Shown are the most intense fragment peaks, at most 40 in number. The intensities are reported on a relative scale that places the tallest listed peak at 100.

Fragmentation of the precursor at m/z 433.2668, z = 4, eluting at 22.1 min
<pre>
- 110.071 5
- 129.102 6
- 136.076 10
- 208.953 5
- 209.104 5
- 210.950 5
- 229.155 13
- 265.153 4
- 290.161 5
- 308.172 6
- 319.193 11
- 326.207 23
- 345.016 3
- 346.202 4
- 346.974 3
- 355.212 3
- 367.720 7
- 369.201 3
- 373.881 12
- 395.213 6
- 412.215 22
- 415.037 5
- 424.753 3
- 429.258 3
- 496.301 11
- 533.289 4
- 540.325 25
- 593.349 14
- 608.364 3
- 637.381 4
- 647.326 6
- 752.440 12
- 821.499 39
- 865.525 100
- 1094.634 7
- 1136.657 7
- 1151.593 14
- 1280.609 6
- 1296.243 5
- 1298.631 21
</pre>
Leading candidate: WRRPRLRRLHQR (90%)
Modified residues: none; Chemical formula: C75H128N34O14; Bonds covered: 3 of 11; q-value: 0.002; Protein match: A disintegrin and metalloproteinase with thrombospondin motifs 7 (ADAMTS7, Q9UKP4); Species: Homo sapiens
Peak identities:
Imm-H 110.071
b4-NH3^2 290.161
y5^2 355.212
b5-H2O^2 367.720
b6-NH3^2 424.753
b5 752.440
b6 865.525

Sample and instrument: Sample source (organism): Homo sapiens. No protease step here; the peptides were measured undigested. These spectra were measured on Orbitrap Ascend.